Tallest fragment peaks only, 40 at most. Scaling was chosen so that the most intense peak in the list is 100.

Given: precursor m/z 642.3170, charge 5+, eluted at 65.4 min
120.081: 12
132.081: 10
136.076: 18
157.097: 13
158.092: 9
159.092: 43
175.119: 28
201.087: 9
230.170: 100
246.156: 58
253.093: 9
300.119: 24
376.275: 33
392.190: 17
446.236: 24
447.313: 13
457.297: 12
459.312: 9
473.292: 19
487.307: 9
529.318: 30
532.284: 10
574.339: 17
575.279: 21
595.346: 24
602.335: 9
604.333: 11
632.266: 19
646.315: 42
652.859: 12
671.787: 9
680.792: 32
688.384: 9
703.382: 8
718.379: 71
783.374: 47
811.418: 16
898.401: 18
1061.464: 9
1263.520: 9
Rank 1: MDK[TMT6plex]EETK[TMT6plex]DWILPSDYDHAEAEAR
Conf.: 99%
Alternative assignments: none in contention
Calculated mass: 3206.5596 Da | Precursor error: -3.4 ppm | Share of listed intensity explained: 80% | Cleavages seen: 13 of 22 | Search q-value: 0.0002 | From protein: Calumenin (Calu, O35887) | Position in protein: 249-271 | Organism: Mus musculus | Order not fixed by the main ion series: M1-K3, E4-D8, S13-D14, A20-E21
Assignments: imm(Y) 136.076 | y1-NH3 158.092 | imm(W) 159.092 | y1 175.119 | int. AE 201.087 | cleaved tag 230.170 | y2 246.156 | int. DH 253.093 | int. PSD 300.119 | y7++ 392.190 | y4 446.236 | int. TK[TMT6plex] 459.312 | int. DK[TMT6plex] 473.292 | int. K[TMT6plex]E 487.307 | int. TK[TMT6plex]D 574.339 | y5 575.279 | int. DK[TMT6plex]E 602.335 | b3 604.333 | y11++ 632.266 | y6 646.315 | y12-H2O++ 671.787 | y12++ 680.792 | int. ETK[TMT6plex]D 703.382 | b8++ 718.379 | y7 783.374 | b9++ 811.418 | y8 898.401 | y9 1061.464 | y11 1263.520

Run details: This sample is of Mus musculus origin. Sample conditions: material: liver. Protease used: trypsin. For these measurements the instrument was Q Exactive HF.